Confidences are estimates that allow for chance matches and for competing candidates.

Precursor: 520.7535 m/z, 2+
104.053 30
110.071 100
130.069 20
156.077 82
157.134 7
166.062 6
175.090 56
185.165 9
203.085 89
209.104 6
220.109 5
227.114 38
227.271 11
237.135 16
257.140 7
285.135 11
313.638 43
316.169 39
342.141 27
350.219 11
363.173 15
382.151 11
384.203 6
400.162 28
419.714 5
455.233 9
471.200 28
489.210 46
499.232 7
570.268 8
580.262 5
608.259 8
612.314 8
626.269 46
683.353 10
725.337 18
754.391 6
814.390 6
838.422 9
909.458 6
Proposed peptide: MALVHFDAH
Match probability: 99%
Modifications: none; Molecular formula: C47H69N13O12S; Theoretical neutral mass: 1039.4909 Da; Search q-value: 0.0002; Measured neutral mass: 1039.492 Da; Order not shown by the fragments: none
Ions assigned: 104.053 (imm M), 110.071 (imm H), 156.077 (y1), 175.090 (a2), 203.085 (b2), 209.104 (y2-H2O), 227.114 (y2), 237.135 (int. VH), 257.140 (int. HF-CO), 285.135 (int. HF), 313.638 (y5++), 316.169 (b3), 342.141 (y3), 350.219 (int. LVH), 363.173 (y6++), 384.203 (int. VHF), 400.162 (int. HFD), 419.714 (y7++), 455.233 (y8++), 471.200 (y4-H2O), 489.210 (y4), 499.232 (int. VHFD), 608.259 (y5-H2O), 626.269 (y5), 725.337 (y6), 814.390 (b7), 838.422 (y7), 909.458 (y8)

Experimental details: Protease for the digest: trypsin. The fragments were produced by HCD.